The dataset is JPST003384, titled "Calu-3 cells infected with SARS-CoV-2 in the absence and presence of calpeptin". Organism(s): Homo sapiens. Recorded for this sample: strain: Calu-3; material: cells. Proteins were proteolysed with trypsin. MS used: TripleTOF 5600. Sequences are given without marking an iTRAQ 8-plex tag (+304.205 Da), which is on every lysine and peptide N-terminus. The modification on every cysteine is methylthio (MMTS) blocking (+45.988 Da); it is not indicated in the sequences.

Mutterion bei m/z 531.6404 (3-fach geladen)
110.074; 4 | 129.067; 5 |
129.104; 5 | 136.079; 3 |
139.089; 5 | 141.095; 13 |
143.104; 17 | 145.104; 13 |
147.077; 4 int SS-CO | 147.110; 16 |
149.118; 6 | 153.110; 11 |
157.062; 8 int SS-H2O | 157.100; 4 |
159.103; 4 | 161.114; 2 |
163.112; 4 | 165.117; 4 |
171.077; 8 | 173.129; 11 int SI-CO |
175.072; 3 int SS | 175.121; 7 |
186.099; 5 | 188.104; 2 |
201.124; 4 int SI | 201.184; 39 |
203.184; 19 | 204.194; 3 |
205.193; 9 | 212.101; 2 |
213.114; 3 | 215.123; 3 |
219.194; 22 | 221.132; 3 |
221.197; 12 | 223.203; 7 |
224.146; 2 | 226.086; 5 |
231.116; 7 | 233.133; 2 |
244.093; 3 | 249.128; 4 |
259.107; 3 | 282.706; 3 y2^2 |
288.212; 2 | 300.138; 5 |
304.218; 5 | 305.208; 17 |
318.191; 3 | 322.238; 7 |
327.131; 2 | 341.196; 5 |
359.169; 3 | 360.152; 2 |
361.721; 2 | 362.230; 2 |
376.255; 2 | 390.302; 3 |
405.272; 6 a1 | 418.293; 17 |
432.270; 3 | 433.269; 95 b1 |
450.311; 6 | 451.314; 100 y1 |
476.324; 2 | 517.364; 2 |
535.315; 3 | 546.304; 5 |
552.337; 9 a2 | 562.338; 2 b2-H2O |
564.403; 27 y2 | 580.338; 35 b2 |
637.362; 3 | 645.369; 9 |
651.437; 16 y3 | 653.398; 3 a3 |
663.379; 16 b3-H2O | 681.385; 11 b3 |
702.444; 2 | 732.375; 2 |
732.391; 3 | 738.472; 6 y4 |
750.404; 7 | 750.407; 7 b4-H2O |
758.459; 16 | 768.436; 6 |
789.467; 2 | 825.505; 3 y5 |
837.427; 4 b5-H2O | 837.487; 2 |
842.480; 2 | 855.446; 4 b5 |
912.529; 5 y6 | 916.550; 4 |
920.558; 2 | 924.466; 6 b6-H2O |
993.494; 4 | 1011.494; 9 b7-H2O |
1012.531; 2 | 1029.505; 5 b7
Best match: QFTSSSSIK, probability 99%
Mods: only the fixed ones
Elemental formula: C56[13C]14H117N17[15N]2O22
Share of listed intensity explained: 47%
Backbone bonds with an ion: 8 of 8
Species: Homo sapiens
Precursor neutral mass: 1591.899 Da